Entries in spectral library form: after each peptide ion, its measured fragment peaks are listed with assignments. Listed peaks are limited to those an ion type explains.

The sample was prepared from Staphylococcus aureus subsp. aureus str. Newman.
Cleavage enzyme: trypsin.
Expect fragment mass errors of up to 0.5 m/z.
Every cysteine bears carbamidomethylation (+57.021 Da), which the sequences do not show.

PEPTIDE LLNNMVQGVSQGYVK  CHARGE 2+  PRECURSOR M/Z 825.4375
466.28	8	y4
569.36	10	b5-NH3
586.36	14	b5
594.31	13	y5
663.44	10	y6-H2O
681.37	99	y6
685.28	20	b6
796.48	19	b7-NH3
813.59	19	b7
816.04	41	precursor-H2O^2
837.47	63	y8
853.54	11	b8-NH3
948.54	28	y9-NH3
952.56	30	b9-NH3
965.54	100	y9
969.63	36	b9
1064.55	76	y10
1195.65	14	y11
1241.66	12	b12
1309.64	12	y12
1387.72	8	b13-NH3
1503.91	6	b14
Chance of being right: 99%